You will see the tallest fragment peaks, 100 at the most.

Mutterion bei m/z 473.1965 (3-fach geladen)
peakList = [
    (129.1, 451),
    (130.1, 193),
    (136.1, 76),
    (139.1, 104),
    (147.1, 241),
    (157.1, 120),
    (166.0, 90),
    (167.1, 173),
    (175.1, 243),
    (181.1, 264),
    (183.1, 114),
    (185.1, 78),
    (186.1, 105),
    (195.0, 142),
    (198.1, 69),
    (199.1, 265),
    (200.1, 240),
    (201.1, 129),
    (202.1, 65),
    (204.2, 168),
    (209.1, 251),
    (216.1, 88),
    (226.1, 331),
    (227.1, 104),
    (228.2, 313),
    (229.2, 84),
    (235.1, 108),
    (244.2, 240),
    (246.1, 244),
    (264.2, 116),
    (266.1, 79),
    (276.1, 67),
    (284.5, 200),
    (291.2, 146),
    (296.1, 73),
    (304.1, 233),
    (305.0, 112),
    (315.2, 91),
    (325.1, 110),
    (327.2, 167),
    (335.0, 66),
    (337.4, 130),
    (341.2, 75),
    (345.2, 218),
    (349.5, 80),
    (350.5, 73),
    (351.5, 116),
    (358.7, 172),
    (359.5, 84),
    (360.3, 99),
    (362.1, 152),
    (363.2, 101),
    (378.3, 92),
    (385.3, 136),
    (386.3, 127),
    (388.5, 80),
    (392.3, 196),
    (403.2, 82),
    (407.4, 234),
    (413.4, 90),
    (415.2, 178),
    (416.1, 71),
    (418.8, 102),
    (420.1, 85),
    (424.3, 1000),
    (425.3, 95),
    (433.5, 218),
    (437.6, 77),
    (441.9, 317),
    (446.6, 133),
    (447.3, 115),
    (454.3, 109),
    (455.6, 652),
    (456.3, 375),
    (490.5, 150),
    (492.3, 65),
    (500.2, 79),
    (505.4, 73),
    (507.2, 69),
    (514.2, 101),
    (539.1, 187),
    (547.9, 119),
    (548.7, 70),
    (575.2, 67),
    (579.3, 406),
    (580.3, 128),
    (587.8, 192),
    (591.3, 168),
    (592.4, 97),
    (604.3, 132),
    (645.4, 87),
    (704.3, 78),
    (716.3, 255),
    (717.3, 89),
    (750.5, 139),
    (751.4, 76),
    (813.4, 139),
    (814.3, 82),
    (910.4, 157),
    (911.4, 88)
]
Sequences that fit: {"ENPPS[Phospho]PHSNSSGK": "99%"}
Modified residues: phosphorylation on S5; Theoretical neutral mass: 1416.5671 Da; Error: +0.4 ppm; Cleavages seen: 10 of 12; Source protein: Swi5-dependent recombination DNA repair protein 1 homolog (Sfr1, Q8BP27); Location: 111-123; Organism: Mus musculus; Observed mass: 1416.568 Da; Residues whose order the peaks leave open: E1-N2, P4-S5
Peak assignments:
  129.1 y1-H2O
  147.1 y1
  204.2 y2
  216.1 a2
  226.1 b2-H2O
  244.2 b2
  291.2 y3
  341.2 b3
  358.7 y7 2+
  378.3 y4
  407.4 y8 2+
  420.1 b7 2+ or b4-H2O
  441.9 y9-H3PO4 2+
  492.3 y5
  507.2 b5-H3PO4
  579.3 y6
  580.3 y6 isotope
  716.3 y7
  717.3 y7 isotope
  813.4 y8
  814.3 y8 isotope

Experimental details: The sample comes from Mus musculus. The peptides were measured on Orbitrap Fusion Lumos. Fragment m/z values are accurate only to about 0.5.